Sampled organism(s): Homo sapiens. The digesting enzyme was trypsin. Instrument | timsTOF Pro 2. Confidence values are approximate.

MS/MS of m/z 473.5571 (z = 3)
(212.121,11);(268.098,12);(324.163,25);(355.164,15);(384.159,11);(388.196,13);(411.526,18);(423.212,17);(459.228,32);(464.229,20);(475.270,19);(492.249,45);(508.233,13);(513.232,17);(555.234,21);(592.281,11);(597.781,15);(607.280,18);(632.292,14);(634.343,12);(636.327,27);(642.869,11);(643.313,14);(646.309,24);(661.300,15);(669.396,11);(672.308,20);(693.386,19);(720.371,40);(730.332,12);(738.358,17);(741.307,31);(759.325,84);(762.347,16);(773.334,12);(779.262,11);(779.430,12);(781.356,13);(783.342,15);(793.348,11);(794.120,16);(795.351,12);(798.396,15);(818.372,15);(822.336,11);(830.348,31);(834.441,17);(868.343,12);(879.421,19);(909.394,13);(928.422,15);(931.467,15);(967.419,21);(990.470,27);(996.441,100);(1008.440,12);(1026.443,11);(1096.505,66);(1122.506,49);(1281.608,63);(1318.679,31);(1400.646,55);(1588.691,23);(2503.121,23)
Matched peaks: 212.12 = b4^2+ | 492.25 = y4 | 632.29 = y13-18^2+ | 795.35 = y7 | 909.39 = y9 | 996.44 = y10 | 1281.61 = y13
Match: HITASGGSESGYPR
Assignment confidence: 90%
Chemical formula: C59H91N19O22
Matched intensity: 18%
Source protein: Tryptase gamma (TPSG1, Q9NRR2)
Species: Homo sapiens
Observed mass: 1417.649 Da
Residues whose order the peaks leave open: I2-A4, S8-S10, G11-R14